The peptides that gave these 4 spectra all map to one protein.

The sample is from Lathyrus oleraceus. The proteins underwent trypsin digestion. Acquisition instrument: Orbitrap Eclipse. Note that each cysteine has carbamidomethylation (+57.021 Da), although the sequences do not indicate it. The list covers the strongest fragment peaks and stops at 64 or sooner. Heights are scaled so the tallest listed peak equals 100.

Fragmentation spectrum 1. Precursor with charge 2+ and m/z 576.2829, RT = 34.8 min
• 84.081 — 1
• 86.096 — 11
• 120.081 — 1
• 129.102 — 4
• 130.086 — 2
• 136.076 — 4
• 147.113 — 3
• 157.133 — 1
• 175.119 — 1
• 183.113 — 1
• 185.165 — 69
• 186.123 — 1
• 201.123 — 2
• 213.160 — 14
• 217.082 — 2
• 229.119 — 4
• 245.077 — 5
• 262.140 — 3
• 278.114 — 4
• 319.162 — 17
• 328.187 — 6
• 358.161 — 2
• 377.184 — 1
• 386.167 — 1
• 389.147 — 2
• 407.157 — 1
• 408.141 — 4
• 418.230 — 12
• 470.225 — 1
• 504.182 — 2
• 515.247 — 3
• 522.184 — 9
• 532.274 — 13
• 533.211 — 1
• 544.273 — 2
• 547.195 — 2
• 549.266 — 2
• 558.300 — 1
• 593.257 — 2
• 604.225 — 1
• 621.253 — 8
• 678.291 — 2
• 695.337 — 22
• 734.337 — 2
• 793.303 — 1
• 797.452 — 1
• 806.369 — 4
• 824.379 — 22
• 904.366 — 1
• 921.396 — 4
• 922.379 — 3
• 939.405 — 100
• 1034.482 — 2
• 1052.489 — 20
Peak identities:
  147.113 y1 +K
  262.140 y2 +D
  319.162 y3 +G
  418.230 y4 +V
  532.274 y5 +N
  695.337 y6 +Y
  824.379 y7 +E
  939.405 y8 +D
  1052.489 y9 +L
  213.160 b2 +VL
  328.187 b3 +D
  734.337 b6 +EYN
  129.102 y1-18
  130.086 y1-17
  515.247 y5-17
  806.369 y7-18
  921.396 y8-18
  922.379 y8-17
  1034.482 y9-18
  185.165 a2
  201.123 int. LD-28
  217.082 int. DE-28
  229.119 int. LD
  245.077 int. DE
  278.114 int. YN
  358.161 int. LDE
  377.184 int. YNV
  386.167 int. NVGD
  389.147 int. EYN-18
  407.157 int. EYN
  408.141 int. DEY
  522.184 int. DEYN
  84.081 immonium K-17
  86.096 immonium L/I
  136.076 immonium Y
Proposed peptides:
#1 VLDEYNVGDK (high)

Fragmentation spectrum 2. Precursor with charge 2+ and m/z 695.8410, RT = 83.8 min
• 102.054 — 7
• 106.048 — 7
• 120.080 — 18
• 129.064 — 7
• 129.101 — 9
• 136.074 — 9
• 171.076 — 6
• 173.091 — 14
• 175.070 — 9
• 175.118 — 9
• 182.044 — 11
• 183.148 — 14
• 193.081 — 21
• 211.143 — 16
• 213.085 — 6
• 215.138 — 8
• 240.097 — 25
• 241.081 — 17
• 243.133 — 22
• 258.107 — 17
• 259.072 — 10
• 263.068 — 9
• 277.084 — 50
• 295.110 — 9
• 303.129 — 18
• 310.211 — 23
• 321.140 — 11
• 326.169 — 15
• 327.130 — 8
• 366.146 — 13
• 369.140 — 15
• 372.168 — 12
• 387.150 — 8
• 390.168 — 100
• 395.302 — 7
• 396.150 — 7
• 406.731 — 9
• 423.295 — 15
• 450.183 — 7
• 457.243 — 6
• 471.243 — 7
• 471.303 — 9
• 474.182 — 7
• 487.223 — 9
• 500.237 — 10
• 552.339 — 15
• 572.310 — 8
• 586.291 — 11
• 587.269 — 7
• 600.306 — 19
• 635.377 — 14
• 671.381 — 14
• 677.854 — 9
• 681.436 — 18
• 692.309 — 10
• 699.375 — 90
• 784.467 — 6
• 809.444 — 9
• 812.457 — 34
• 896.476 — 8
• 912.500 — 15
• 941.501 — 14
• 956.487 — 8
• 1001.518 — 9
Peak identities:
  106.048 y1 +S
  193.081 y2 +S
  321.140 y3 +Q
  450.183 y4 +E
  692.309 y6 +LE
  1001.518 y9 +PLV
  277.084 b2 +M[Oxidation]E
  390.168 b3 +L
  487.223 b4 +P
  600.306 b5 +L
  699.375 b6 +V
  812.457 b7 +L
  941.501 b8 +E
  175.070 y2-18
  303.129 y3-18
  213.085 b2-64
  259.072 b2-18
  326.169 b3-64
  635.377 b6-64
  572.310 a5
  671.381 a6
  784.467 a7
  183.148 int. LP-28
  211.143 int. LP
  215.138 int. EL-28
  240.097 int. EQ-18
  243.133 int. EL
  258.107 int. EQ
  310.211 int. PLV
  369.140 int. EEQ-18
  387.150 int. EEQ
  423.295 int. LPLV
  471.243 int. VLEE
  474.182 int. EEQS
  500.237 int. LEEQ
  552.339 int. PLVLE
  102.054 immonium E
Proposed peptides:
#1 M[Oxidation]ELPLVLEEQSS (high)

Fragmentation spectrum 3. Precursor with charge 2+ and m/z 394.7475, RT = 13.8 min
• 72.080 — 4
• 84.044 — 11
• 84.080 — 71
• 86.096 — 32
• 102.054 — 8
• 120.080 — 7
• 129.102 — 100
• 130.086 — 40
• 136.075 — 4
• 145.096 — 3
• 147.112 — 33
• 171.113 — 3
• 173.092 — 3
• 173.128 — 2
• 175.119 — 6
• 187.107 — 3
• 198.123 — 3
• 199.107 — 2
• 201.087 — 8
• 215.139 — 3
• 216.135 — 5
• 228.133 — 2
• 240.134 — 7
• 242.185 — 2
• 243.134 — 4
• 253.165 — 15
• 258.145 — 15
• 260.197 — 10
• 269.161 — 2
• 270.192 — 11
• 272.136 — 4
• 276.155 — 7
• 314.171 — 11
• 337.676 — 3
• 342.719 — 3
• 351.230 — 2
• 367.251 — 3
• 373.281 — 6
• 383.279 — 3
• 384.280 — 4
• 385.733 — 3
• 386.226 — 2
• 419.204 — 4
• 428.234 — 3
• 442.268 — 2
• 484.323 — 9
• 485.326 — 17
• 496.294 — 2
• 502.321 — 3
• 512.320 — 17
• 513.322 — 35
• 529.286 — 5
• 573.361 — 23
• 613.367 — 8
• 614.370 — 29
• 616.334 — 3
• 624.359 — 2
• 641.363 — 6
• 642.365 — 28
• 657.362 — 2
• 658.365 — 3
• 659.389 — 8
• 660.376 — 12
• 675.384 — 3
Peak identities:
  147.112 y1 +K
  260.197 y2 +L
  373.281 y3 +L
  502.321 y4 +E
  573.361 y5 +A
  351.230 y6^2 +K
  216.135 b2 +SK
  129.102 y1-18
  130.086 y1-17
  242.185 y2-18
  342.719 y6-17^2
  198.123 b2-18
  199.107 b2-17
  269.161 b3-18
  314.171 int. AEL
  442.268 int. KAEL
  84.044 immonium E-18
  84.080 immonium K-17
  86.096 immonium L/I
  102.054 immonium E
Proposed peptides:
#1 SKAELLK (high)

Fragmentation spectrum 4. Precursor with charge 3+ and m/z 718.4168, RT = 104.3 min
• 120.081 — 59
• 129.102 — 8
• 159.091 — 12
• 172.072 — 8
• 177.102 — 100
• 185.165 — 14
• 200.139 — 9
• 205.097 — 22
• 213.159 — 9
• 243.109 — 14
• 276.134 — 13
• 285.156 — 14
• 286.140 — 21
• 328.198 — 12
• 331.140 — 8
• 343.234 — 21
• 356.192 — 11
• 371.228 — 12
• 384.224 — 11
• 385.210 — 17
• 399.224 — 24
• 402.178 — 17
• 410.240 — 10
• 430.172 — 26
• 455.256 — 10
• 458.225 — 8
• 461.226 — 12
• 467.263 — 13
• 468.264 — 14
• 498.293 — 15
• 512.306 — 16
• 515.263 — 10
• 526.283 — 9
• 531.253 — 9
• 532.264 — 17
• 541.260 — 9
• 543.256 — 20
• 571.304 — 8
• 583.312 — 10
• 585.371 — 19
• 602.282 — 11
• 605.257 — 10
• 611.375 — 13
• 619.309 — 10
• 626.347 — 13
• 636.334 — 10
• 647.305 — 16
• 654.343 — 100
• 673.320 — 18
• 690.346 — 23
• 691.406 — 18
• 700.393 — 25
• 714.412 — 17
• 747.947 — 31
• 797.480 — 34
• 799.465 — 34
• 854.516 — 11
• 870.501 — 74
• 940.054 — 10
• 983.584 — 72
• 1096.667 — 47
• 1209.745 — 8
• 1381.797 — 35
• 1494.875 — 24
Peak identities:
  343.234 y3 +PVK
  585.371 y5 +NK
  700.393 y6 +D
  799.465 y7 +V
  870.501 y8 +A
  983.584 y9 +I
  1096.667 y10 +I
  1209.745 y11 +I
  1381.797 y13 +GD
  691.406 y13^2
  1494.875 y14 +L
  747.947 y14^2
  797.480 y15^2 +V
  205.097 b2 +GF
  276.134 b3 +A
  129.102 y1-18
  430.172 b5-17
  543.256 b6-17
  177.102 a2
  172.072 int. GN
  185.165 int. IV-28
  213.159 int. IV
  243.109 int. AGN
  285.156 int. GNI
  286.140 int. LGD
  356.192 int. AGNI
  384.224 int. GNIV
  385.210 int. VLGD
  399.224 int. LGDI
  120.081 immonium F
Proposed peptides:
#1 GFAGNIVLGDIIIAVDNKPVK (high)

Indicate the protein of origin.
Protease Do-like 8 (KIW84_011892, A0A9D5BG97, Pisum sativum).

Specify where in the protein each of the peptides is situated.
GFAGNIVLGDIIIAVDNKPVK (392-412), SKAELLK (413-419), VLDEYNVGDK (420-429), MELPLVLEEQSS (441-452).

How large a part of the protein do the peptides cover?
That is 50 of 452 residues, so 11%.